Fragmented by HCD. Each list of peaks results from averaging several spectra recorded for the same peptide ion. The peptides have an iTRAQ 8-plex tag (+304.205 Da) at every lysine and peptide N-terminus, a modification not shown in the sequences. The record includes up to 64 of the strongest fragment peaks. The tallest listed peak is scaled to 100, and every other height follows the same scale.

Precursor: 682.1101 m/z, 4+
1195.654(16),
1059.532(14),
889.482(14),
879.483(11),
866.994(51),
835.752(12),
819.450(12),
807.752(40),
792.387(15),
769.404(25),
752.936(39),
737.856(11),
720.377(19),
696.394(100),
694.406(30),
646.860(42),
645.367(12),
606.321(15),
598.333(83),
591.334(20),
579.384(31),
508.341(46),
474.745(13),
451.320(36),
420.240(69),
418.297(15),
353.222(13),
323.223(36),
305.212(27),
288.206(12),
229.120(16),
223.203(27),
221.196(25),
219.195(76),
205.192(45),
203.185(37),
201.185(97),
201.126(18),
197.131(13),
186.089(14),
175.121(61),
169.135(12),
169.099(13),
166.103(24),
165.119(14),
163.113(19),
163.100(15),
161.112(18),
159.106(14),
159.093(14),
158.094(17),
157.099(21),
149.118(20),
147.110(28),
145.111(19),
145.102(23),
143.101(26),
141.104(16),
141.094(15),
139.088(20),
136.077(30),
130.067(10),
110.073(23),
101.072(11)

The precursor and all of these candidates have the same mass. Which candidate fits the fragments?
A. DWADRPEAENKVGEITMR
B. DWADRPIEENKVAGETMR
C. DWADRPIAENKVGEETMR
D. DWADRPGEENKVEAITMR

D fits best. Matches (b and y ions) = 8 for A, 10 for B, 8 for C and 12 for D.

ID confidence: very strong
Fragment ions: y(1)-NH3 = 158.094 | W immonium = 159.093 | y(1) = 175.121 | intact tag = 305.212 | b(1) = 420.240 | b(5) 2+ = 474.745 | y(5) = 591.334 | b(2) = 606.321 | y(14) 3+ = 645.367 | y(6) = 720.377 | b(10) 2+ = 737.856 | y(17) 3+ = 769.404 | b(4) = 792.387 | y(7) = 819.450 | y(13) 2+ = 889.482 | b(13)-NH3 2+ = 1059.532